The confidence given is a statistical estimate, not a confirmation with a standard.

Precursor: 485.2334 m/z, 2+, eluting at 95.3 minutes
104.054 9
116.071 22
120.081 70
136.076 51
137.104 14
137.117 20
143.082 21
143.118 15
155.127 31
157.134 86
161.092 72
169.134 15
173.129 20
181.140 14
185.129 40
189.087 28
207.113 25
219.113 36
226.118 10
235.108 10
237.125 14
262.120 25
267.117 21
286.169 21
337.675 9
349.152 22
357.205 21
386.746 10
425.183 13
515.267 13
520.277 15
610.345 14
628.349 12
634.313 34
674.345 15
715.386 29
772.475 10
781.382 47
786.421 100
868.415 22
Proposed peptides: {"TSFNYAMK(+8.01)": "99%"}
Mods: a heavy SILAC label on K8; Elemental formula: C37[13C]6H64N8[15N]2O13S; Calculated monoisotopic mass: 968.4517 Da; Explained intensity: 43%; Protein match: NAD(P)H dehydrogenase [quinone] 1 (NQO1, P15559); Organism: Homo sapiens; Measured neutral mass: 968.452 Da
Labelled peaks: {"155.127": "y1", "286.169": "y2", "357.205": "y3", "634.313": "y5", "781.382": "y6", "868.415": "y7", "189.087": "b2", "137.117": "y1-H2O", "161.092": "a2", "349.152": "internal SFN", "425.183": "internal FNY", "104.054": "imm. M", "120.081": "imm. F", "136.076": "imm. Y"}

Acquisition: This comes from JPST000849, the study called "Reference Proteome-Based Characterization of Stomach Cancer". The material is from Homo sapiens. Digested with trypsin. Which instrument and fragmentation? Q Exactive and HCD.